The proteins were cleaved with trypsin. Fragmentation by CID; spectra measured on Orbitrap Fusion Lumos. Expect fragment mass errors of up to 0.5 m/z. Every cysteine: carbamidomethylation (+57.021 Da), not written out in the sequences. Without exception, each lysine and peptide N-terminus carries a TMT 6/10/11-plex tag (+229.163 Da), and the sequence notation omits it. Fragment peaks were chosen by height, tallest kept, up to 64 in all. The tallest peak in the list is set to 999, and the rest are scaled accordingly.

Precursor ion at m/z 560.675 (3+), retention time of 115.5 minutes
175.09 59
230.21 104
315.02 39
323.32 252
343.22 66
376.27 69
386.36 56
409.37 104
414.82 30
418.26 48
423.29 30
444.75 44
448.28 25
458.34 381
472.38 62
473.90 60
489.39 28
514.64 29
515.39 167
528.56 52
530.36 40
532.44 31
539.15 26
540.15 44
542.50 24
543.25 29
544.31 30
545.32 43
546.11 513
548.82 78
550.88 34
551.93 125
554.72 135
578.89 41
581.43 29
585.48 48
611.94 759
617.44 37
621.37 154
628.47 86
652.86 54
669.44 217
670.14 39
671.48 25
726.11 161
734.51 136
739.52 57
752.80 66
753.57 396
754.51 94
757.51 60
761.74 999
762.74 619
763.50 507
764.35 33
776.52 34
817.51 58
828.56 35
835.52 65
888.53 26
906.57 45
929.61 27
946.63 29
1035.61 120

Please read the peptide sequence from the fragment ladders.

The 3+ precursor ion, m/z 560.675, has neutral mass 1679.003 Da.

The y ions, taken from the C-terminus, build up from water plus a proton (19.018):
y1 175.09: +156.07 = R
y2 532.44: +357.35 = K(+229.16)
y? 946.63: +414.19 = tentatively G + K(+229.16), order unknown
Spacing between the final y ion and MH+: 733.38 = tentatively F + K(+229.16), or K(+229.16) + M(+15.99), after taking off the terminal +229.16, order unknown

The b ions, taken from the N-terminus, build up from a proton (1.007):
b1 343.22: +342.21 = L/I with the terminal +229.16
b2 458.34: +115.12 = D
b3 621.37: +163.03 = Y
b4 734.51: +113.14 = L/I
b5 835.52: +101.01 = T
b6 906.57: +71.05 = A
b7 1035.61: +129.04 = E
Subtract the last b ion from the whole peptide (MH+, less water): 626.39 = an unread stretch

The complement of y 532.44 lies 112.97 from b 1035.61: L/I

LDYITAEIKR is the matched peptide, and its calculated mass is 1679.002 Da. The masses do not tell L from I, so that choice is not read from the ladders.

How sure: high
Peaks accounted for:
611.94 y8 2+
753.57 b9 2+
458.34 b2
323.32 y3 2+
669.44 y9 2+
515.39 y2-NH3
621.37 b3
734.51 b4
554.72 precursor-H2O 3+
1035.61 b7
409.37 b5-H2O 2+
628.47 y3-NH3
343.22 b1
835.52 b5
757.51 y4-NH3
473.90 y6 2+
175.09 y1
817.51 b5-H2O
418.26 b5 2+
906.57 b6
530.36 y7 2+
828.56 y5-NH3
532.44 y2
423.29 y5 2+
946.63 y6
929.61 y6-NH3
888.53 b6-H2O